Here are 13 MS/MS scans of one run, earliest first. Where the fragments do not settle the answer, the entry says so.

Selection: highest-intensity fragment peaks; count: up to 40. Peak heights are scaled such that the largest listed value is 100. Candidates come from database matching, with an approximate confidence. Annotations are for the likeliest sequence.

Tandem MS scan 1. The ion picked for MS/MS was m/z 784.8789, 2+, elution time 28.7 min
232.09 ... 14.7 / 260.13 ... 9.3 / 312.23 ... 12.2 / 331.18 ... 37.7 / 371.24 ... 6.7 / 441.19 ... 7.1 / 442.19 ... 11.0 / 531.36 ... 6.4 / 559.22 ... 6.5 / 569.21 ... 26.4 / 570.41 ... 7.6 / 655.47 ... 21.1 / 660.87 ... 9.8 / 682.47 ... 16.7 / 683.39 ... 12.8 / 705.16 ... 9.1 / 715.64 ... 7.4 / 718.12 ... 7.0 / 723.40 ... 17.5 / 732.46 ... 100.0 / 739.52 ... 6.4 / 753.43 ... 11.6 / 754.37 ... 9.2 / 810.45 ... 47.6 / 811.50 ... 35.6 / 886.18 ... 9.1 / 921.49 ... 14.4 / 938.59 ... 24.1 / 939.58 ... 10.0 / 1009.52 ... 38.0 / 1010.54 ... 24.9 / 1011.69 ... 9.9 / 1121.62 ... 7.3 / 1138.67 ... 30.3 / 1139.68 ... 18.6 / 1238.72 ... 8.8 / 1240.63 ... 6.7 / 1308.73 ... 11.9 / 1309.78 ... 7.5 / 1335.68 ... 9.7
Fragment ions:
- 312.23: y2
- 441.19: y3
- 569.21: y4
- 682.47: y5
- 753.43: y6
- 810.45: y7
- 1010.54: y9
- 1238.72: y11
- 655.47: y12 2+
- 705.16: y13 2+
- 260.13: b2
- 331.18: b3
- 559.22: b5
- 921.49: y8-H2O
- 1121.62: y10-H2O
- 1240.63: b12-NH3
- 232.09: a2
- 531.36: a5
- 1011.69: y9 isotope
Leading candidate: C(+57.02)VAVEAQ(+0.98)GAIQEHR
Assignment confidence: 70%
Alternative assignments: C(+57.02)VAVEAQGAIQ(+0.98)EHR [15%]
Localization is not certain.
Protein match: Uncharacterized protein (A0A8D1H4Y1); Taxon: Sus scrofa

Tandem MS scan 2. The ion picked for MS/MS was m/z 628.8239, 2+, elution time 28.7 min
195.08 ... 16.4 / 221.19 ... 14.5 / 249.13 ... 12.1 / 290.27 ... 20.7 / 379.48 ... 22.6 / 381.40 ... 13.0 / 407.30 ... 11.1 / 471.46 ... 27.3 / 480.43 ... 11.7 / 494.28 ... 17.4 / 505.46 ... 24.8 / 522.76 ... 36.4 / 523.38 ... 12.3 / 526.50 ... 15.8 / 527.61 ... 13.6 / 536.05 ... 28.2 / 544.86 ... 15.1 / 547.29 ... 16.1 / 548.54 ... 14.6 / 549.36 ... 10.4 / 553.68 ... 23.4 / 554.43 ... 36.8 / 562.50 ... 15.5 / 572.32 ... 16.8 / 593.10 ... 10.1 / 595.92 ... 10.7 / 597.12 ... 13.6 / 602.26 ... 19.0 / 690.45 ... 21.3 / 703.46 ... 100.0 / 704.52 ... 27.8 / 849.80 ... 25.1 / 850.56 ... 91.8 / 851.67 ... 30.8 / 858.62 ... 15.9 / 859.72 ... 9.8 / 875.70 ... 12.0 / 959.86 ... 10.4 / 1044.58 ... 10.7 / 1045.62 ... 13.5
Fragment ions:
- 381.40: y3
- 480.43: y4
- 593.10: y5
- 690.45: y6
- 536.05: y9 2+
Leading candidate: Q(+0.98)GHSRPLVTFN
Assignment confidence: 65%
Alternative assignments: QGHSRPLVTFN isolated at M+1 [15%]; QGHSRPLVTFN(+0.98) [5%]

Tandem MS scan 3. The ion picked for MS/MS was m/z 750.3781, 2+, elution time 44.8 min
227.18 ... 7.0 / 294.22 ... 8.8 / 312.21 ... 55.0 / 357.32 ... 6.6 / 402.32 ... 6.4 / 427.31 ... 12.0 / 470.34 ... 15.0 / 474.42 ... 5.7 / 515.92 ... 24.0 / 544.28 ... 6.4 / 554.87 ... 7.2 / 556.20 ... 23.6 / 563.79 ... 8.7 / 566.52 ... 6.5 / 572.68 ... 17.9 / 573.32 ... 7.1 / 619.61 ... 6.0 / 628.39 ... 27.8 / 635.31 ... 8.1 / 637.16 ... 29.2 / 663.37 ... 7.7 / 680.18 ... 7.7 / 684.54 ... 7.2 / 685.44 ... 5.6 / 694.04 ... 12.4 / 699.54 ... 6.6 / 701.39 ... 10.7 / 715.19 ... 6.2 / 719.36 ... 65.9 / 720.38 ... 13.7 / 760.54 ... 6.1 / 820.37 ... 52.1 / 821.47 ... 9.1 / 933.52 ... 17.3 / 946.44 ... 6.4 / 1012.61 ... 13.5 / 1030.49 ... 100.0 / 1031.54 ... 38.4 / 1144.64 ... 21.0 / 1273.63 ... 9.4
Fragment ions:
- 312.21: y2
- 427.31: y3
- 556.20: y4
- 719.36: y5
- 820.37: y6
- 933.52: y7
- 1030.49: y8
- 515.92: y8 2+
- 1144.64: y9
- 572.68: y9 2+
- 1273.63: y10
- 694.04: y11 2+
- 227.18: b2
- 470.34: b4
- 294.22: y2-H2O
- 701.39: y5-H2O
- 1012.61: y8-H2O
- 563.79: y9-H2O 2+
- 628.39: y10-H2O 2+
- 663.37: b6-NH3
- 720.38: y5 isotope
- 821.47: y6 isotope
- 1031.54: y8 isotope
Leading candidate: ILENPLTYEDHR
Assignment confidence: 99%
Protein match: Aquaporin-3 (AQP7, A0A8D0NZ66); Taxon: Sus scrofa; Peptide ends: one end was not made by the enzyme

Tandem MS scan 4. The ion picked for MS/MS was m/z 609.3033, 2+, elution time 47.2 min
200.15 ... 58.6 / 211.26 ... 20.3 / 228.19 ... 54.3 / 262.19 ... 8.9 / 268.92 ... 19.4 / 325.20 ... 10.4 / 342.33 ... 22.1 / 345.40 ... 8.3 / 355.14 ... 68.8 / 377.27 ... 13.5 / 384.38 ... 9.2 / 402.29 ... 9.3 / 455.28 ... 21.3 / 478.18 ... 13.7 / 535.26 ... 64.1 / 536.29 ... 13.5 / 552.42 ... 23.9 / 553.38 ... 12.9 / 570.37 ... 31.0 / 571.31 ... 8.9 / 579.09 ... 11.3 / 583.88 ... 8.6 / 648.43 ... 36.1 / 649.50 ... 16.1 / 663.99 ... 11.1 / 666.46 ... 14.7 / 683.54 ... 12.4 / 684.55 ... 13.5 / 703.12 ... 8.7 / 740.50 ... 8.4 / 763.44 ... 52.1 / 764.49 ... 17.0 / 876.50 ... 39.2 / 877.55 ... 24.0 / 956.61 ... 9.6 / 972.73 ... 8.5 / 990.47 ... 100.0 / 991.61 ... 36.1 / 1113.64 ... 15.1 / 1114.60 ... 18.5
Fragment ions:
- 262.19: y2
- 377.27: y3
- 478.18: y4
- 535.26: y5
- 648.43: y6
- 763.44: y7
- 876.50: y8
- 990.47: y9
- 228.19: b2
- 342.33: b3
- 455.28: b4
- 570.37: b5
- 683.54: b6
- 740.50: b7
- 956.61: b9
- 211.26: b2-NH3
- 325.20: b3-NH3
- 666.46: b6-NH3
- 200.15: a2
- 552.42: y10 2+ or b5-H2O
- 536.29: y5 isotope
- 571.31: b5 isotope
- 649.50: y6 isotope
- 764.49: y7 isotope
- 877.55: y8 isotope
- 991.61: y9 isotope
Leading candidate: NLNLDIGTDKD
Assignment confidence: 99%
Protein match: L-lactate dehydrogenase (LDHAL6B, A0A0K0KW08); Taxon: Sus scrofa; Peptide ends: one end was not made by the enzyme

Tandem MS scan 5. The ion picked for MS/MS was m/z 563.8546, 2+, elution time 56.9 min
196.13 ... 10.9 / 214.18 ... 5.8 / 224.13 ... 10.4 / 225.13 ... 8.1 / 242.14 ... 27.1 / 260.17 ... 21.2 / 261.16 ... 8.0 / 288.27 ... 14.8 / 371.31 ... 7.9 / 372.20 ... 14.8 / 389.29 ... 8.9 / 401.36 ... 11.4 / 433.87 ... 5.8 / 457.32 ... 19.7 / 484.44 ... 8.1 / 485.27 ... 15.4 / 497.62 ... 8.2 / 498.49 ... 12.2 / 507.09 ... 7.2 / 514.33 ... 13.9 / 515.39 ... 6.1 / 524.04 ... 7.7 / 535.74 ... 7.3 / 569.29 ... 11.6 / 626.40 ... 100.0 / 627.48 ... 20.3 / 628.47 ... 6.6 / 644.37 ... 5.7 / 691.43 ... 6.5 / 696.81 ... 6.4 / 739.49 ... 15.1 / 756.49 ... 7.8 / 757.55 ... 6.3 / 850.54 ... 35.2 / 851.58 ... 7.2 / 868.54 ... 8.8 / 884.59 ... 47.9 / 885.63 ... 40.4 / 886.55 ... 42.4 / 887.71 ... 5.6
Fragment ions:
- 288.27: y2
- 401.36: y3
- 514.33: y4
- 627.48: y5
- 756.49: y6
- 884.59: y7
- 507.09: y8 2+
- 242.14: b2
- 739.49: y6-NH3
- 433.87: y7-H2O 2+
- 224.13: b2-H2O
- 214.18: a2
- 515.39: y4 isotope
- 628.47: y5 isotope
Leading candidate: IQQEILLLR isolated at M+1
Assignment confidence: 98%

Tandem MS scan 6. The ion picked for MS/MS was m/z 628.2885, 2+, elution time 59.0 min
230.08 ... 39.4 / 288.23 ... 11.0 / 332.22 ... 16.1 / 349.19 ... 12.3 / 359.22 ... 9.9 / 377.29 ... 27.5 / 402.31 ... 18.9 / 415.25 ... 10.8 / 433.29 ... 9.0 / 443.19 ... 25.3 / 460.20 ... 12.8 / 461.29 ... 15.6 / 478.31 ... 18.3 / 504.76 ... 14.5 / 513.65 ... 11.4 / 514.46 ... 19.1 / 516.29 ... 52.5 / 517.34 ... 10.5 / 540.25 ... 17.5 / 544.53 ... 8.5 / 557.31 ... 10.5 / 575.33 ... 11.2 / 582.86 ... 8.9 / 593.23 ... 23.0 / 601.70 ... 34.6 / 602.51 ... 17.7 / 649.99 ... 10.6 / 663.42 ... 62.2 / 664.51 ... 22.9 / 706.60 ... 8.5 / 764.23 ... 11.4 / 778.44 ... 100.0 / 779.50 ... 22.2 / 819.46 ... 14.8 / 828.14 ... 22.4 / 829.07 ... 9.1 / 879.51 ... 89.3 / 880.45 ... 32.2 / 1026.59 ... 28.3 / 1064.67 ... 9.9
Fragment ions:
- 288.23: y2
- 402.31: y3
- 516.29: y4
- 663.42: y5
- 332.22: y5 2+
- 778.44: y6
- 879.51: y7
- 1026.59: y8
- 230.08: b2
- 377.29: b3
- 478.31: b4
- 593.23: b5
- 359.22: b3-H2O
- 460.20: b4-H2O
- 461.29: b4-NH3
- 575.33: b5-H2O
- 349.19: a3
- 517.34: y4 isotope
- 664.51: y5 isotope
- 779.50: y6 isotope
- 880.45: y7 isotope
Leading candidate: N(+0.98)NFTDFNNIR
Assignment confidence: 75%
Alternative assignments: NN(+0.98)FTDFNNIR [25%]
Localization is not certain.
Protein match: Adenosine 5'-monophosphoramidase HINT3 (HINT3, A0A8D0JUM2); Taxon: Sus scrofa

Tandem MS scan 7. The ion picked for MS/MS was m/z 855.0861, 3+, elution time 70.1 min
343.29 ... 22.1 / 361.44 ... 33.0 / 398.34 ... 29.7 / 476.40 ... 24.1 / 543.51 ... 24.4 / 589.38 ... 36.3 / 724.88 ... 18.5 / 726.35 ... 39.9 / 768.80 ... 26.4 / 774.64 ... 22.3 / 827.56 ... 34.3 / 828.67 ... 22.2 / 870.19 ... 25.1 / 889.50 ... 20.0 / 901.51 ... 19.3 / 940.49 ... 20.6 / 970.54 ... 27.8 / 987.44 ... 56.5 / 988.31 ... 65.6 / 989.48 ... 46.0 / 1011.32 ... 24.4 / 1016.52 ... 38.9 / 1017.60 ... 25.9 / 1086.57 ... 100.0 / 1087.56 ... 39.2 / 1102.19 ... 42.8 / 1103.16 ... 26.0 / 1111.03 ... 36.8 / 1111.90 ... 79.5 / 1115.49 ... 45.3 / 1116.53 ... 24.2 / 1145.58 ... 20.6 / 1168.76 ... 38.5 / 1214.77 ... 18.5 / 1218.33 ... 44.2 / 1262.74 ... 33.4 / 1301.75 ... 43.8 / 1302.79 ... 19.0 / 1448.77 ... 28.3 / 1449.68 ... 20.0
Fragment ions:
- 361.44: y3
- 476.40: y4
- 589.38: y5
- 726.35: y6
- 827.56: y7
- 987.44: y8
- 1086.57: y9
- 1214.77: y10
- 1301.75: y11
- 1448.77: y12
- 724.88: y12 2+
- 774.64: y13 2+
- 889.50: y15 2+
- 1011.32: y18 2+
- 1111.03: y20 2+
- 1168.76: y21 2+
- 1218.33: y22 2+
- 343.29: b3
- 543.51: b5
- 901.51: b9
- 1016.52: b10
- 1115.49: b11
- 1262.74: b12
- 988.31: b18 2+
- 1102.19: b20 2+
- 768.80: b21 3+
- 970.54: y8-NH3
- 828.67: y7 isotope
- 1017.60: b10 isotope
- 1087.56: y9 isotope
- 1116.53: b11 isotope
- 1302.79: y11 isotope
- 1449.68: y12 isotope
Leading candidate: KVN(+0.98)AEGSVDDVFSQVC(+57.02)THLDTLK
Assignment confidence: 95%

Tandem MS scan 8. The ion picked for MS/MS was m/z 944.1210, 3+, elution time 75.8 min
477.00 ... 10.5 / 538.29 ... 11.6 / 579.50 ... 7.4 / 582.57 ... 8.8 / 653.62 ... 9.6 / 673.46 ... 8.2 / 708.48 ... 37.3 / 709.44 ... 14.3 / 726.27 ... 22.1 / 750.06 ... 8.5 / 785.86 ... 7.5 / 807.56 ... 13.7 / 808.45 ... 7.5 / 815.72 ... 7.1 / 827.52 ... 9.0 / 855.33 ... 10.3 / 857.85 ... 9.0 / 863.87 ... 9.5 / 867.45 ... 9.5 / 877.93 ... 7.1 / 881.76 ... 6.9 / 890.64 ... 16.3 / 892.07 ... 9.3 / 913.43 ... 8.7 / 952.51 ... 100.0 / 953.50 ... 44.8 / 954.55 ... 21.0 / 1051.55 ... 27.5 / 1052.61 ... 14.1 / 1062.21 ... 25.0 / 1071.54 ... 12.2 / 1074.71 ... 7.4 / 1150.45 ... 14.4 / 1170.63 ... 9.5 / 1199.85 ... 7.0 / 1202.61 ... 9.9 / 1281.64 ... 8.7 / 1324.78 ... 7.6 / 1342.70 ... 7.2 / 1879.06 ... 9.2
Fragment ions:
- 726.27: y5
- 855.33: y6
- 952.51: y7
- 477.00: y7 2+
- 1051.55: y8
- 1150.45: y9
- 1281.64: y10
- 750.06: y12 2+
- 863.87: y14 2+
- 1062.21: y18 2+
- 708.48: b6
- 890.64: b16 2+
- 1879.06: b17
- 1202.61: b11-NH3
- 709.44: b6 isotope
- 953.50: y7 isotope
- 1052.61: y8 isotope
Leading candidate: GLKVFYPELGN(+0.98)LGC(+57.02)MVVPEC(+57.02)NNYR
Assignment confidence: 85%

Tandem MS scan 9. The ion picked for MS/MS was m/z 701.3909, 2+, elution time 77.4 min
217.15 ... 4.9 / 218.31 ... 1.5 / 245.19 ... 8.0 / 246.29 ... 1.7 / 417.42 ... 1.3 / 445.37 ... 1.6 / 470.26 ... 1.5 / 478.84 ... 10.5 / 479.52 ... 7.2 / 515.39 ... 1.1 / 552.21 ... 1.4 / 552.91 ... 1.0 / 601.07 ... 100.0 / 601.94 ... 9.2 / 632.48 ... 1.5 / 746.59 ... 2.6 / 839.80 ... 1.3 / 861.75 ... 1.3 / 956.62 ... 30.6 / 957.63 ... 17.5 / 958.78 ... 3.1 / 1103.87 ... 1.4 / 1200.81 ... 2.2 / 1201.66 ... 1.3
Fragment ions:
- 246.29: y2
- 445.37: y4
- 956.62: b7
- 478.84: b7 2+
- 957.63: b7 isotope
Leading candidate: FLRHM(+15.99)VRAQAR isolated at M+1
Assignment confidence: 50%

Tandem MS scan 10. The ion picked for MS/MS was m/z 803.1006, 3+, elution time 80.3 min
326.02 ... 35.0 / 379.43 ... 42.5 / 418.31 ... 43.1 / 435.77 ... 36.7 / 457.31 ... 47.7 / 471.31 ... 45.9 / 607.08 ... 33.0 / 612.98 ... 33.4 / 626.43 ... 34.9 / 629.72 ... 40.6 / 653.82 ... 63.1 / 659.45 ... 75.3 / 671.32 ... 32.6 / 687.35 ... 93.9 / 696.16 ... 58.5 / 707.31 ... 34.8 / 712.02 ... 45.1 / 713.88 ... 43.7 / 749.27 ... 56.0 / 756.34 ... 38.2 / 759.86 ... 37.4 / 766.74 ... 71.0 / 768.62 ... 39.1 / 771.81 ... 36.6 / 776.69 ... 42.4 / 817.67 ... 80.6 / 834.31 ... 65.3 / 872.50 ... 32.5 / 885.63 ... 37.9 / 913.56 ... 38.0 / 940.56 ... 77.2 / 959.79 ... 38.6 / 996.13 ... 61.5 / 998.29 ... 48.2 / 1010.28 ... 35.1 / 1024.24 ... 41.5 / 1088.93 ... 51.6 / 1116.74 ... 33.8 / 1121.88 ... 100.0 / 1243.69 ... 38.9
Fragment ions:
- 418.31: y4
- 659.45: y6
- 817.67: y8
- 626.43: y12 2+
- 756.34: b7
- 940.56: b9
Leading candidate: TPFISPLLASQSM(+15.99)SIGTQIGTLK isolated at M+1
Assignment confidence: 40%
Alternative assignments: TPFISPLLASQ(+0.98)SM(+15.99)SIGTQIGTLK [25%]
Deamidation and a 13C precursor both add about 1 Da.

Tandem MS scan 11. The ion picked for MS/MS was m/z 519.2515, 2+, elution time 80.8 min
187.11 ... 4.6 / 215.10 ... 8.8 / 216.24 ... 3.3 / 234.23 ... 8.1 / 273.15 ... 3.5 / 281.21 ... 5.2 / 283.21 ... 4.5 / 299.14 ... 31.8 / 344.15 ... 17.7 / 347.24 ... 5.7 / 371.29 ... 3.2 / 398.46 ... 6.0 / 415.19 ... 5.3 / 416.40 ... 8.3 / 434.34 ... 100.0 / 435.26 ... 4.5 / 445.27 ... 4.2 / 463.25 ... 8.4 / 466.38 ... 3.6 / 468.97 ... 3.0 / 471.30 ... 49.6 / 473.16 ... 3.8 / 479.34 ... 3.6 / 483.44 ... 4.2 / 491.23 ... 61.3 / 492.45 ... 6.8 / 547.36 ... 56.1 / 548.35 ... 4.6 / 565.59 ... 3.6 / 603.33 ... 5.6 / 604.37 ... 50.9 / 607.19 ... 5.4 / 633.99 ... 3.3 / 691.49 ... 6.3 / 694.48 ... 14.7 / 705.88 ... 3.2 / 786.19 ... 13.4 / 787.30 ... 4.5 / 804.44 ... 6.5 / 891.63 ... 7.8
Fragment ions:
- 234.23: y2
- 347.24: y3
- 434.34: y4
- 547.36: y5
- 694.48: y6
- 215.10: b2
- 344.15: b3
- 491.23: b4
- 604.37: b5
- 691.49: b6
- 804.44: b7
- 416.40: y4-H2O
- 473.16: b4-H2O
- 187.11: a2
- 463.25: a4
- 435.26: y4 isotope
- 548.35: y5 isotope
Leading candidate: C(+39.99)AEFLSLSK
Assignment confidence: 75%

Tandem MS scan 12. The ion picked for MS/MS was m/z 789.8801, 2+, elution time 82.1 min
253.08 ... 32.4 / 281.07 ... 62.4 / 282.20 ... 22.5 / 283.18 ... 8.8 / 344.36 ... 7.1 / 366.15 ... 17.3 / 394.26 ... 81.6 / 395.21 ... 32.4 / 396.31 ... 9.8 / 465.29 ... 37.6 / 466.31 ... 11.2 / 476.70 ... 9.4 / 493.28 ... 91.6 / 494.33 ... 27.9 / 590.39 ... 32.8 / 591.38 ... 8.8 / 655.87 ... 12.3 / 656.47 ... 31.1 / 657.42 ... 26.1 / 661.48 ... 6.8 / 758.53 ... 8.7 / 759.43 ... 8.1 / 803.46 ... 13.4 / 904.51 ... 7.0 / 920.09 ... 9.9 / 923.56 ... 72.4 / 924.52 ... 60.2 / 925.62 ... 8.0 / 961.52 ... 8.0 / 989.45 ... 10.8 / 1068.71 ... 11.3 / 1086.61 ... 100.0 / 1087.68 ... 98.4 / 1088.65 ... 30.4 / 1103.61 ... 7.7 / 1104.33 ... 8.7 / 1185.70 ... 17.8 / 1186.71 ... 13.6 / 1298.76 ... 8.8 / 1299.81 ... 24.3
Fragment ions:
- 590.39: y5
- 923.56: y7
- 1086.61: y8
- 1185.70: y9
- 1298.76: y10
- 281.07: b2
- 394.26: b3
- 493.28: b4
- 656.47: b5
- 803.46: b6
- 989.45: b7
- 1103.61: b8
- 758.53: y6-H2O
- 253.08: a2
- 366.15: a3
- 465.29: a4
- 961.52: a7
- 494.33: b4 isotope
- 591.38: y5 isotope
- 1186.71: y9 isotope
Leading candidate: C(+39.99)HLVYFWNSLTR
Assignment confidence: 75%

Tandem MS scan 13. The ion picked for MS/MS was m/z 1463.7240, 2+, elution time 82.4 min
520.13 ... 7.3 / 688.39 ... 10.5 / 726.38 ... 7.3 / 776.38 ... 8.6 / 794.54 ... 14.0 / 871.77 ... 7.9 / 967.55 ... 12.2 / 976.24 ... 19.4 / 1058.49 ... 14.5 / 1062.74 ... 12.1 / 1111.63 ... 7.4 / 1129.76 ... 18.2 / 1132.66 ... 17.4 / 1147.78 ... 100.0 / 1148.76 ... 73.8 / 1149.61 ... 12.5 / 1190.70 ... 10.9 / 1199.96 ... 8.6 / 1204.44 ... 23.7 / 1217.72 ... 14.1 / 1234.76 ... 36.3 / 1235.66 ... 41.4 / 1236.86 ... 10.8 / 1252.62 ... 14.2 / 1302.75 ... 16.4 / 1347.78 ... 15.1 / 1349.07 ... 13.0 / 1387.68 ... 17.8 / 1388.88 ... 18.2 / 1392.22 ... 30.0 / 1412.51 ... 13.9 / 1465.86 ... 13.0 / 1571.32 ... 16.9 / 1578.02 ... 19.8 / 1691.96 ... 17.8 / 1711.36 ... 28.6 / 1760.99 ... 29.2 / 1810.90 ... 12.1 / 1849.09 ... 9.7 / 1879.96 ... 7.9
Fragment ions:
- 1147.78: y11
- 1234.76: y12
- 1347.78: y13
- 794.54: b8
- 1302.75: b13
- 1465.86: b14
- 1691.96: b16
- 1129.76: y11-H2O
- 1217.72: y12-NH3
- 776.38: b8-H2O
- 1760.99: b17-H2O
- 1148.76: y11 isotope
Leading candidate: GC(+57.02)SPAASYPPQVSYLISPPGLSIASYSR isolated at M+1
Assignment confidence: 90%

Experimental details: The material is from Sus scrofa domesticus. Sample details: strain: Pietrain; material: epididymal spermatozoa; health: mature fertile; fraction: gel band 14; extract: SDS extraction, SDS-PAGE in-gel tryptic digest. The sample was digested using trypsin. The spectra come from LTQ Orbitrap Velos, and fragmentation was by CID. The fragment scans are low resolution (about ±0.5 m/z).